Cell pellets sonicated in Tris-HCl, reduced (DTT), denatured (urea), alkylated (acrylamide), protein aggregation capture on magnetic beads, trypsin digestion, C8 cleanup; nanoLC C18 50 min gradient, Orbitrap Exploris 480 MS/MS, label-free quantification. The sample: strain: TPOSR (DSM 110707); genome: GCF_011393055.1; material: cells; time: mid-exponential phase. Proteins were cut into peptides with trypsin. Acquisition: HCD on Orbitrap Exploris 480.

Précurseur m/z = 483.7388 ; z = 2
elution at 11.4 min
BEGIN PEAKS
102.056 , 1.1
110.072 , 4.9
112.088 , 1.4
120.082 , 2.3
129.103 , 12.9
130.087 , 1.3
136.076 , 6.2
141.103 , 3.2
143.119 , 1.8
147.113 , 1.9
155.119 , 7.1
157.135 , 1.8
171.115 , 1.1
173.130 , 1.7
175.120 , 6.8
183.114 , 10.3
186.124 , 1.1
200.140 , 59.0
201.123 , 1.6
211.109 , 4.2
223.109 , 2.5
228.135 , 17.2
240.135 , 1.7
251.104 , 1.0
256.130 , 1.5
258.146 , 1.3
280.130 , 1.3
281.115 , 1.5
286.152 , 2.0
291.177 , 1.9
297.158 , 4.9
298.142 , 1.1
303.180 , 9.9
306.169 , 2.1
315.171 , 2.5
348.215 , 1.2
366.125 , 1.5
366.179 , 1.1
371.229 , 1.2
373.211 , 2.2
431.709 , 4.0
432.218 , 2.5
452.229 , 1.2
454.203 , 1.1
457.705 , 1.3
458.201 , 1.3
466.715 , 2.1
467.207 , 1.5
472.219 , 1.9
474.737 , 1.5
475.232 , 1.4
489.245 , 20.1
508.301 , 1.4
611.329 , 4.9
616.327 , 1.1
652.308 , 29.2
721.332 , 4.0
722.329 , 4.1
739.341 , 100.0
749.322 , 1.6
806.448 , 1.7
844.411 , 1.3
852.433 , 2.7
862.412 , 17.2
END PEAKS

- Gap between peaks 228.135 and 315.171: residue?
  The gap amounts to 87.036; the matching residue is serine (S) at residue mass 87.032.

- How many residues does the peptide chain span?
  Residue count: 8.

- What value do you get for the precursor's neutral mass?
  It comes to 965.463 Da, via (m/z − 1.00728) × 2.

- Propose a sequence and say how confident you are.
  NLSYGEQR
Confidence: 0.99

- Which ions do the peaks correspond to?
  102.056: imm(E) | 112.088: imm(R-NH3) | 136.076: imm(Y) | 173.130: LS-CO internal | 175.120: y1 | 183.114: LS-H2O internal | 200.140: a2 | 201.123: LS internal | 211.109: b2-NH3 | 223.109: SY-CO internal | 228.135: b2 | 251.104: SY internal | 286.152: y2-NH3 | 297.158: b3-H2O | 298.142: b3-NH3 | 303.180: y2 | 315.171: b3 | 432.218: y3 | 472.219: y4-NH3 | 474.737: precursor-H2O^2 | 475.232: precursor-NH3^2 | 489.245: y4 | 652.308: y5 | 721.332: y6-H2O | 739.341: y6 | 852.433: y7

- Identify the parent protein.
  ATP-binding cassette domain-containing protein (GFC01_05350, A0A6N7INV4, Desulfofundulus thermobenzoicus), residues 152 to 159; it is shared, with other genes numbering 1.

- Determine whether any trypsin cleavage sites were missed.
  No, none.

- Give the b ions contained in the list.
  b2 and b3.

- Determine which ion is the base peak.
  m/z: 739.341 | Ion: y6 | Description: the last 6 residues (SYGEQR), charge 1+